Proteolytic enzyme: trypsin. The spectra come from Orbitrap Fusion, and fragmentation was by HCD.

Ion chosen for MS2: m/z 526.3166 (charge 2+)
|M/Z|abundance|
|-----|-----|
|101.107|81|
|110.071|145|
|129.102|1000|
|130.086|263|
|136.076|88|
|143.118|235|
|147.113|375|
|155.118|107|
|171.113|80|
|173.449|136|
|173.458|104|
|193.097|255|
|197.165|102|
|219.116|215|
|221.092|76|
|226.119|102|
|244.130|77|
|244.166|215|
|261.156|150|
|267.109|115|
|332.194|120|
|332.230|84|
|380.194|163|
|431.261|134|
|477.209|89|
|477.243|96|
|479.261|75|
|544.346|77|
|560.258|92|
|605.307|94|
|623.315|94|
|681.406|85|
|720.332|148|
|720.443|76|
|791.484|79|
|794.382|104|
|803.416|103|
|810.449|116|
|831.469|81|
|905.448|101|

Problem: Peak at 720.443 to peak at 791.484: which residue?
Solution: The gap comes to 71.041. The residue that fits is alanine (A), residue mass 71.037.

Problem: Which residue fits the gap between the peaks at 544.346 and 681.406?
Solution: The observed gap, 137.060, agrees with the residue mass of histidine (H), 137.059.

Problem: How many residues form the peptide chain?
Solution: 9 residues.

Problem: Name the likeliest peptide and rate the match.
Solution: KIEHLVANK [very strong, 99%]

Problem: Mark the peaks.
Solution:
101.107	a1+
110.071	Imm-H
129.102	y1-H2O+
130.086	y1-NH3+
147.113	y1+
244.130	y2-NH3+
261.156	y2+
332.194	y3+
380.194	int IEH
431.261	y4+
479.261	int EHLV
544.346	y5+
681.406	y6+
720.443	b6+
791.484	b7+
810.449	y7+